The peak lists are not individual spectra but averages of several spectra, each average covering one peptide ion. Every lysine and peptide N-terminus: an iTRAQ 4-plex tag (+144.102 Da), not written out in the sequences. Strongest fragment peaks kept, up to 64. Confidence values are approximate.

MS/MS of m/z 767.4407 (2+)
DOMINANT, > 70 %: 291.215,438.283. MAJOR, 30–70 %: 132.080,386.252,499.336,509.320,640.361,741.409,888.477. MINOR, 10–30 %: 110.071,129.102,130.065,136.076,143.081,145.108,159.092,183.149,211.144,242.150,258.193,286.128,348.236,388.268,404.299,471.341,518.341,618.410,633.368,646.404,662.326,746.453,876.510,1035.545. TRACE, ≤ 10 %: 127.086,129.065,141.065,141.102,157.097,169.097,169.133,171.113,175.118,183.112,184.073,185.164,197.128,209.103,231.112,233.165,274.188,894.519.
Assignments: 291.215: y1 | 438.283: y2 | 509.320: y3 | 640.361: y4 | 741.409: y5 | 888.477: y6 | 1035.545: y7 | 258.193: b1 | 386.252: b2 | 499.336: b3 | 646.404: b4 | 894.519: b6 | 274.188: y1-17 | 876.510: b6-18 | 471.341: a3 | 618.410: a4 | 242.150: QL internal | 145.108: whole tag
Interpretation: LQLFFTMAFK
Posterior probability: 0.99
Mods: only the fixed ones
Molecular formula: C70[13C]6H116N14[15N]2O15S
Calculated monoisotopic mass: 1532.8669 Da
Bonds covered: 9 of 9
Taxon: Plasmodium falciparum
Residues whose order the peaks leave open: none

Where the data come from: organism=Plasmodium falciparum. Fragmentation technique: HCD.